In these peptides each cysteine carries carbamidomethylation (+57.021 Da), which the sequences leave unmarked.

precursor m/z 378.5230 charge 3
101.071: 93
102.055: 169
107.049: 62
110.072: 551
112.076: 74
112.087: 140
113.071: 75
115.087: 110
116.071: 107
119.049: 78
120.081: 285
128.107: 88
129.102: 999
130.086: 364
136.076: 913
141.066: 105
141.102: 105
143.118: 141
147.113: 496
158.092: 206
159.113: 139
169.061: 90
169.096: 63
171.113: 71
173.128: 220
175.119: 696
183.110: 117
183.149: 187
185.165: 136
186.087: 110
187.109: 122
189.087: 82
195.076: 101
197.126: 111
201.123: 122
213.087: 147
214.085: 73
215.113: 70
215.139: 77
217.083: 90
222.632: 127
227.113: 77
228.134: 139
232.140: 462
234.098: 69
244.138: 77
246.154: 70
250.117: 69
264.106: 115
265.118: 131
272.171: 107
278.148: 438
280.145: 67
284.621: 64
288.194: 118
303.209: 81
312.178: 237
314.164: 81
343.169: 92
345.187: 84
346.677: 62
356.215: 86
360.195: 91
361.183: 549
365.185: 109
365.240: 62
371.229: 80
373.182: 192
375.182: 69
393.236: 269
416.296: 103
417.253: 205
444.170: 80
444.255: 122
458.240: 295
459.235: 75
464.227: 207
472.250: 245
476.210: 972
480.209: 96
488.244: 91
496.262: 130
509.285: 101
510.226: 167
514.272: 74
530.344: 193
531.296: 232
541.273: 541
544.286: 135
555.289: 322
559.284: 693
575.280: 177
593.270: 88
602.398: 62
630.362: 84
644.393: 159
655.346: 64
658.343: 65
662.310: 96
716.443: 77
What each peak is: y1 +R = 175.119, y2 +G = 232.140, y3 +E = 361.183, y4 +D = 476.210, y5 +V = 575.280, y6 +S = 662.310, b2 +SR = 244.138, b3 +E = 373.182, b4 +V = 472.250, b5 +S = 559.284, b5(2+) = 280.145, y1-17 = 158.092, y2-17 = 215.113, y3-18 = 343.169, b2-17 = 227.113, b5-18 = 541.273, a3 = 345.187, a4 = 444.255, imm(E) = 102.055, imm(R-17) = 112.087
Shortlist:
1. SREVSVDEGR (prob. 0.99)
Mods: none
Formula: C44H76N16O19
Theoretical neutral mass: 1132.5473 Da
Precursor mass error: -0.1 ppm
Bond coverage: 8 of 9
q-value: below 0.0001
Protein: GTP-binding protein RAD (Rrad, O88667)
Location: 210-219
Taxon: Mus musculus
Order taken from the database: S1-R2

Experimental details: The sample analysed here came from Mus musculus. Recorded for this sample: genotype: wild type; material: heart; extract: integral membrane fraction (carbonate-extracted); time: adult. The digest was prepared with trypsin.